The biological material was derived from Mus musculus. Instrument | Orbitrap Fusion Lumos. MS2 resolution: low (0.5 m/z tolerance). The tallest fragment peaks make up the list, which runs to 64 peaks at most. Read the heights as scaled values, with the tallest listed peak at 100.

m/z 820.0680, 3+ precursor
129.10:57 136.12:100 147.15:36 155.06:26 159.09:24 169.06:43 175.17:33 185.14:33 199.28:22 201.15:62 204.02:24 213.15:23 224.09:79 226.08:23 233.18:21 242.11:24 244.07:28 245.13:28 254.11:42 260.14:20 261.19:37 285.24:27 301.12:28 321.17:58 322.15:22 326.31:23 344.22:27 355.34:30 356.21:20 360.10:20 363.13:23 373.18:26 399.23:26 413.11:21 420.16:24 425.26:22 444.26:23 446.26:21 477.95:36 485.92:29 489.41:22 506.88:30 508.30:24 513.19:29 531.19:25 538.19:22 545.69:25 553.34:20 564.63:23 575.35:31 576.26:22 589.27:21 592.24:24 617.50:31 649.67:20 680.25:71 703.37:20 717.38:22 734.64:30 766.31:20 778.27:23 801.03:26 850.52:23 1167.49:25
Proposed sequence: [+42.0106]-WALT[+79.9663]CKEATVGSIAVPGEPPGPR
ID confidence: 40%
Runners-up: MTGREFFS[+79.9663]RFPELYPFLLK - 25%; [+42.0106]-WALTCKEAT[+79.9663]VGSIAVPGEPPGPR - 10%
Precursor neutral mass: 2457.182 Da
Labelled peaks, taking the likeliest candidate:
| m/z | ion |
|---|---|
| 175.17 | y1 |
| 355.34 | y7²⁺ |
| 545.69 | y11²⁺ |
| 589.27 | y12²⁺ |
| 617.50 | y13²⁺ |
| 717.38 | y15²⁺ |
| 477.95 | b7²⁺ |
| 513.19 | b8²⁺ |
| 254.11 | y2-H2O |
| 201.15 | a1 |
| 413.11 | b3 or b6²⁺ |
| 159.09 | immonium W |